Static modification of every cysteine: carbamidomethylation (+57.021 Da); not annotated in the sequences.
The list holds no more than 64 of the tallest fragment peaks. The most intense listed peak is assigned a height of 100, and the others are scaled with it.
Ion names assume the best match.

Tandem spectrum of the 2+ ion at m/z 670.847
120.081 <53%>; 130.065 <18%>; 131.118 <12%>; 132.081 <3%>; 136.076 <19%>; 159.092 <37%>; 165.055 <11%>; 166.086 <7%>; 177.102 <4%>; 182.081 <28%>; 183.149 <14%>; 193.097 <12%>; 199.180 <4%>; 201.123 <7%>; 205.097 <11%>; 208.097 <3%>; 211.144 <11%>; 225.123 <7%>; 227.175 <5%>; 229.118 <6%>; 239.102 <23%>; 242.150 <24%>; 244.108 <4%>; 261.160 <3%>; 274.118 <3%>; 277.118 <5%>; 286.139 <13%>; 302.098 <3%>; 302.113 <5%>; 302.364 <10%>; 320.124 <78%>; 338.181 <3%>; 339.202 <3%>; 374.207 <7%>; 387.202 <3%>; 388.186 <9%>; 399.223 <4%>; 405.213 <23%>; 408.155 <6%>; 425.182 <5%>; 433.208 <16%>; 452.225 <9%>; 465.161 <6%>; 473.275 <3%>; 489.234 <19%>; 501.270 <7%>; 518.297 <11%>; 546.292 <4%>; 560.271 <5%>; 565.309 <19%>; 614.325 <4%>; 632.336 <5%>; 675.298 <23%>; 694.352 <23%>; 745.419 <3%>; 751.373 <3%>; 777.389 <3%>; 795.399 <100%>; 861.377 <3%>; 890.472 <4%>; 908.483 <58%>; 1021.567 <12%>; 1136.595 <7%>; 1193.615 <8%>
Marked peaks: y1 (182.081); y2 (338.181); y3 (452.225); y4 (565.309); y5 (694.352); y6 (795.399); y7 (908.483); y8 (1021.567); y9 (1136.595); y10 (1193.615); b2 (205.097); b3 (320.124); b4 (433.208); b5 (546.292); y6-H2O (777.389); y7-H2O (890.472); b3-H2O (302.113); a2 (177.102); a4 (405.213); a5 (518.297); internal LL-CO (199.180); internal DL-CO (201.123); internal LL (227.175); internal DL (229.118); internal GDL (286.139); internal GDLL (399.223); imm F (120.081); imm Y (136.076)
Candidates, best first:
1. FGDLLTELNRY [99%]
PTMs: none
Formula: C61H93N15O19
Calculated mass: 1339.6772 Da
Bonds covered: 10 of 10
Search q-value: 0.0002
Measured neutral mass: 1339.679 Da

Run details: The sample was prepared from Legionella pneumophila. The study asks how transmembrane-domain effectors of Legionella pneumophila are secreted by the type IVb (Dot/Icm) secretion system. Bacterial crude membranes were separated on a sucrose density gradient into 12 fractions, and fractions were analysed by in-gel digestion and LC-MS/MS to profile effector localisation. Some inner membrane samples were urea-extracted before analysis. Peptides were generated by digestion with trypsin. Which instrument and fragmentation? Q Exactive and HCD.